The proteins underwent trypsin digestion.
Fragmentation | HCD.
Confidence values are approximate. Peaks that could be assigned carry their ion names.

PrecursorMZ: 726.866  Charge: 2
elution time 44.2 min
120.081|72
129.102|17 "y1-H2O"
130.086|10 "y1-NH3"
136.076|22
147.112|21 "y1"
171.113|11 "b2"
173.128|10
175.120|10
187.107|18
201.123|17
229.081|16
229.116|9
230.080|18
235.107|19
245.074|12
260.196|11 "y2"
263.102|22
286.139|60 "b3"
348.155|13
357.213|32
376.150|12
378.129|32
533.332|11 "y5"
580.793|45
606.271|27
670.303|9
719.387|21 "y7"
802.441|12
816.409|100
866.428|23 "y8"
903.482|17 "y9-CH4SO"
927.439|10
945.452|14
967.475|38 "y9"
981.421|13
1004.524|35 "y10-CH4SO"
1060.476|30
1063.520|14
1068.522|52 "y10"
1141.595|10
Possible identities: {"IGDVTTM[Oxidation]ADSSVLK": "99%"}
Molecular formula: C60H105N15O24S | Calculated monoisotopic mass: 1451.7178 Da | Backbone bonds with an ion: 9 of 13 | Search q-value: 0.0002 | Measured neutral mass: 1451.717 Da | Residues the ladder does not order: I1-G2, A8-D9, S10-V12